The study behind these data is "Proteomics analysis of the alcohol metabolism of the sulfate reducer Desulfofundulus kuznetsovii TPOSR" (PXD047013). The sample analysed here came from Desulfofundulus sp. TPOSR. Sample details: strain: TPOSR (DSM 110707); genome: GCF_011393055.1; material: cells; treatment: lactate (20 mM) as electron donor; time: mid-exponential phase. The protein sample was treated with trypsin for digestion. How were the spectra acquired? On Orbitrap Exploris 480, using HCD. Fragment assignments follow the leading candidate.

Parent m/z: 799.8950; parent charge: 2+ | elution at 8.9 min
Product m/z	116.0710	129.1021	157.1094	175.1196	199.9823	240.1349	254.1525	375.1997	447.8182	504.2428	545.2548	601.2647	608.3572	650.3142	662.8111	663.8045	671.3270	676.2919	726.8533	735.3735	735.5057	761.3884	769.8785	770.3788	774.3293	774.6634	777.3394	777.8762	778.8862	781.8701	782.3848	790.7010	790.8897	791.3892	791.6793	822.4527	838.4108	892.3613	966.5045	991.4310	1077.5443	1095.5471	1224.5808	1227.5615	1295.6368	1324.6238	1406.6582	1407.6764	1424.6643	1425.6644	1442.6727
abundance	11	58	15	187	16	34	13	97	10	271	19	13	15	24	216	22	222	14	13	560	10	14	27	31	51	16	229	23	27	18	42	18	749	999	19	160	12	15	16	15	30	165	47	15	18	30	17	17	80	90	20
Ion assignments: y1 = 175.1196, y3 = 375.1997, y4 = 504.2428, y6 = 676.2919, y7 = 777.3394, y8 = 892.3613, y9 = 991.4310, y12++ = 671.3270, y13++ = 735.3735, b5 = 608.3572, b7 = 822.4527, b10 = 1095.5471, b11 = 1224.5808, b12 = 1295.6368, b13 = 1424.6643, y1-H2O = 157.1094, y5-H2O = 601.2647, y11-NH3 = 1227.5615, y12-NH3 = 1324.6238, y12-NH3++ = 662.8111, y13-NH3++ = 726.8533, b2-H2O = 240.1349, b10-H2O = 1077.5443, b13-H2O = 1406.6582, prec-H2O++ = 790.8897, prec-NH3++ = 791.3892, b13 isotope = 1425.6644
Candidates, best first:
- EKPPRVDTGDEAER [99%]
Molecular formula: C65H107N21O26
Theoretical neutral mass: 1597.7696 Da
Mass error: +3.6 ppm
Explained intensity: 89%
Backbone bonds with an ion: 10 of 13
Protein match: Acetyl-CoA carboxylase, carboxyltransferase component (SAMN02745219_00002, A0A1M6A4P3)
Protein positions: 250-263
Precursor neutral mass: 1597.775 Da